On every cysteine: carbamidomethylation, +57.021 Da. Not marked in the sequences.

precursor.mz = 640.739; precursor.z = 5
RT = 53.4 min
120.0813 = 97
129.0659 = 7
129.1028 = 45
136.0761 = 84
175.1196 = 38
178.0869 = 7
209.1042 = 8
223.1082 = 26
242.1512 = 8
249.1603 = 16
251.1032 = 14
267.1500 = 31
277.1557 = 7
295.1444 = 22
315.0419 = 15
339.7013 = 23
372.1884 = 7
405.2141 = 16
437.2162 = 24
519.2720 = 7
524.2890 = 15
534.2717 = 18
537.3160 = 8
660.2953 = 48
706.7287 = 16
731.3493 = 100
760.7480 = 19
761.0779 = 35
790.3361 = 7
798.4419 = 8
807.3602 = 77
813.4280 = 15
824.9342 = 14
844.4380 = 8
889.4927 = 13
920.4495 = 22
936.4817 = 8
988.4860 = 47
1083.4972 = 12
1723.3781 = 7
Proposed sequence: GADKSSNFLYLQVKGEVEAKVEELKFDR - 0.90
Modifications: none | Bond coverage: 10 of 27 | Species: Homo sapiens | Measured neutral mass: 3198.659 Da | Order taken from the database: G1-A2, D3-K4, S5-N7, Y10-K14, G15-V21, L24-K25, F26-D27
Labelled peaks: 120.08 is Imm-F | 136.08 is Imm-Y | 807.36 is b8 | 660.30 is b7 | 175.12 is y1 | 761.08 is y19 3+ M+1 | 437.22 is y3 | 339.70 is y5 2+ | 920.45 is b9 | 760.75 is y19 3+ | 405.21 is int. YLQ | 249.16 is int. LY-CO | 824.93 is y14 2+ | 798.44 is y20 3+ | 242.15 is int. LQ | 936.48 is y7 | 129.07 is b2 | 790.34 is b8-NH3 | 277.16 is int. LY | 372.19 is b4 | 178.09 is b4-NH3 2+

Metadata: Sample species: Homo sapiens. The protease here was trypsin. Fragmentation technique: HCD.